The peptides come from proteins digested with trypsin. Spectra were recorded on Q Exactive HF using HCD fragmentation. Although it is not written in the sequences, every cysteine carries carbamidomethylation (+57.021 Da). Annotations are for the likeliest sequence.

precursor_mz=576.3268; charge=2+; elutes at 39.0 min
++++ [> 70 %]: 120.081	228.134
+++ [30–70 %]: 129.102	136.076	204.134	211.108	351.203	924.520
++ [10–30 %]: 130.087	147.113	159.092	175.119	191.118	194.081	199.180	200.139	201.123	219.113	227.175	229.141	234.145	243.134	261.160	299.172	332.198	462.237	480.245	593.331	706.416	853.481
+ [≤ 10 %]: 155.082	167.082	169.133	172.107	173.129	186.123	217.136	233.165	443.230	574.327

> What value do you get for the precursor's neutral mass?
Multiplying (m/z − 1.00728) by 2 gives a neutral mass of 1150.639 Da.

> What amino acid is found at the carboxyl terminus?
Lysine, written K.

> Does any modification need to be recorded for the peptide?
No reportable modification.

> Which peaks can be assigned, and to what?
y1 +K 147.11
y2 +G 204.13
y3 +F 351.20
y4 +E 480.25
y5 +L 593.33
y6 +L 706.42
y7 +F 853.48
y8 +A 924.52
b2 +VQ 228.13
b3 +A 299.17
y1-H2O 129.10
y1-NH3 130.09
y2-H2O 186.12
y4-H2O 462.24
b2-NH3 211.11
a2 200.14
int. AF-CO 191.12
int. LL-CO 199.18
int. AF 219.11
int. LL 227.18
int. FL-CO 233.17
int. LE 243.13
int. FL 261.16
int. AFL 332.20
imm(F) 120.08

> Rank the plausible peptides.
1) VQAFLLEFGK | near certain

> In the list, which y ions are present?
y1, y2, y3, y4, y5, y6, y7 and y8.

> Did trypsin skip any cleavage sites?
No.

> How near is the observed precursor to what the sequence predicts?
The error is +0.3 ppm, given a calculated m/z of 576.3266.

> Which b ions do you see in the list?
b2 and b3.